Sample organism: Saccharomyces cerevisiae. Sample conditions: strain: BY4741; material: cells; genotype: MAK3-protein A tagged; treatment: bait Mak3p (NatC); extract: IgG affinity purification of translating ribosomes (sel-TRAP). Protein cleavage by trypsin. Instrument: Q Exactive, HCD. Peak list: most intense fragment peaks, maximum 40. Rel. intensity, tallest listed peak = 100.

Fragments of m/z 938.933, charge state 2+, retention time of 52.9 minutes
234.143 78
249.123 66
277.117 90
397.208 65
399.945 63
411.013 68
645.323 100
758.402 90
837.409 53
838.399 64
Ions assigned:
y(2)	234.143
y(3)	397.208
y(5)	645.323
y(6)	758.402
b(2)	277.117
a(2)	249.123
Putative peptide: FEEQENNEVLTFYSK (90%)
Monoisotopic mass: 1875.8527 Da
Share of listed intensity explained: 66%
Cleavages seen: 5 of 14
Organism: Saccharomyces cerevisiae
Observed mass: 1875.851 Da
Residues whose order the peaks leave open: F1-E2, E3-V9, T11-F12, S14-K15